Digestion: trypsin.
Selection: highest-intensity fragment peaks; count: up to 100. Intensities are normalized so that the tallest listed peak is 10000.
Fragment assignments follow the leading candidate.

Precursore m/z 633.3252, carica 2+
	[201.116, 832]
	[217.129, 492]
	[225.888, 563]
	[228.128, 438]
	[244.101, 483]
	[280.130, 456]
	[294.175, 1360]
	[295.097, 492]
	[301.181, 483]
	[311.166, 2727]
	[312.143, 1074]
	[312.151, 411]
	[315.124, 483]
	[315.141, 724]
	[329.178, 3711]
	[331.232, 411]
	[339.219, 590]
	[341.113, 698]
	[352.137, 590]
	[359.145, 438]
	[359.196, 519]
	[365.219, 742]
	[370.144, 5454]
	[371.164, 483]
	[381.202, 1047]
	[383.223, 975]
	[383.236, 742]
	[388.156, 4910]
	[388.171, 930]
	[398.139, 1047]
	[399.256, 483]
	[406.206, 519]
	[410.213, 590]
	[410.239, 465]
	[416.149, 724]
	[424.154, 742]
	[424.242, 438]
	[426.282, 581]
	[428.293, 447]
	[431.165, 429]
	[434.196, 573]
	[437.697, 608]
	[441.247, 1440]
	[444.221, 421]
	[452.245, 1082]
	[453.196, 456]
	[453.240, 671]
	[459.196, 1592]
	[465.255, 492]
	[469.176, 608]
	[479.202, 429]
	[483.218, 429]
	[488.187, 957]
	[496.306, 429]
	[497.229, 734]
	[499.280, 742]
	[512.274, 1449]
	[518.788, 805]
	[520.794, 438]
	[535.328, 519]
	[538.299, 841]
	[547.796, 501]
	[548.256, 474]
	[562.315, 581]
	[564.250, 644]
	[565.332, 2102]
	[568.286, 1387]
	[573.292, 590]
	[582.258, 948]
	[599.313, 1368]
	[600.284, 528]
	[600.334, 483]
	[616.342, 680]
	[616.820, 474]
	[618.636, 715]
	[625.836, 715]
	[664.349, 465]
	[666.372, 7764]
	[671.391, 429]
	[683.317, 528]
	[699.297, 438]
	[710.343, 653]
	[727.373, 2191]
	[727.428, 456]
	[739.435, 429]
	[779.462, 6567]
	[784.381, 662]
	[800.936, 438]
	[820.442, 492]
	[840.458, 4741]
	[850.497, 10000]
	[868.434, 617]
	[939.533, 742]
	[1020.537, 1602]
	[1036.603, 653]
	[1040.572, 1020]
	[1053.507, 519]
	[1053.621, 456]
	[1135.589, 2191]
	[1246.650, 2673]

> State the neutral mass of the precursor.
The expression (m/z − 1.00728) × 2 evaluates to 1264.636 Da.

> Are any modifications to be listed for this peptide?
No, there is none to report.

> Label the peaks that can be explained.
452.245: y4
565.332: y5
666.372: y6
779.462: y7
850.497: y8
1036.603: y9
518.788: y9 2+
416.149: b4
600.284: b6
538.299: y10-H2O 2+
398.139: b4-H2O
469.176: b5-H2O
582.258: b6-H2O
683.317: b7-H2O
388.156: a4
315.141: int(GWA)
399.256: int(ALTL)

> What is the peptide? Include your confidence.
GDGWALTLAYAK
Certainty: very high, 99%

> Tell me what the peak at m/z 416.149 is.
For m/z 416.149, the assignment is b4: the first 4 residues (GDGW), charge 1+.

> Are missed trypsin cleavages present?
There are none.

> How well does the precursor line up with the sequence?
Theory gives m/z 633.3299; the error is then -7.4 ppm.

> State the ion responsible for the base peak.
The peak at m/z 850.497 belongs to y8, i.e. the last 8 residues (ALTLAYAK), charge 1+.